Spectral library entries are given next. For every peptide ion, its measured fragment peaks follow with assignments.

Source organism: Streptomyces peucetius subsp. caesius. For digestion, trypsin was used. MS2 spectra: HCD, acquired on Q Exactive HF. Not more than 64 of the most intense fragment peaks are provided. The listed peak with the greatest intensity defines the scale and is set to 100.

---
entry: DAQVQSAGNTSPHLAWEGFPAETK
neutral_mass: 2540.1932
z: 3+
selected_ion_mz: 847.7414
moz: [315.13, 545.29, 187.07, 1087.58, 955.48, 258.14, 248.16, 1135.54, 1064.50, 204.10, 1144.62, 749.38, 414.20, 1482.74, 298.14, 754.40, 228.14, 849.42, 1056.00, 297.12, 175.12, 1020.51, 1144.12, 185.17, 1248.64, 733.42, 1282.62, 994.54, 954.98, 359.19, 201.09, 183.11, 344.15, 213.12, 1048.51, 496.20, 741.87, 878.42, 692.35, 1000.98, 399.19, 235.12, 200.10, 213.16, 1047.49, 200.14, 959.02, 1395.68, 216.10, 186.12, 197.09, 1100.55, 301.49, 1099.55, 386.20, 377.20, 938.45, 1249.61, 315.17, 1000.47, 1455.66, 209.10, 211.11, 1005.01]
i: [100.0, 84.0, 55.1, 44.1, 41.9, 32.7, 31.4, 29.6, 28.4, 24.7, 24.0, 23.8, 23.4, 22.3, 19.3, 17.5, 17.5, 16.9, 16.8, 16.3, 16.0, 15.5, 15.5, 15.0, 14.5, 14.0, 13.9, 13.6, 13.5, 13.5, 13.3, 13.0, 12.9, 12.9, 12.0, 11.7, 11.7, 11.5, 11.4, 11.3, 11.0, 11.0, 10.8, 10.2, 10.1, 10.0, 9.6, 9.2, 9.0, 9.0, 8.8, 8.8, 8.6, 8.6, 8.3, 8.1, 8.0, 7.9, 7.8, 7.8, 7.7, 7.7, 7.6, 7.6]
annotation: ["b3", "y5", "b2", null, null, null, "y2", "y10", "y9", null, null, "y7", "b4", "y13", "internal PAE", null, "internal QV", null, "y20-NH3^2+", "b3-H2O", null, null, null, null, "y11", null, null, null, null, "y3-H2O", "internal AE", null, null, null, null, null, "y13^2+", "y8", "y6", "y19^2+ M+1", "internal PAET", "internal PH", "internal AQ", null, "b20^2+", "internal QV-CO", null, null, "internal QS", null, null, null, null, null, "a4", "y3", null, null, null, "y19^2+", null, null, null, null]
Confidence in the match: 0.99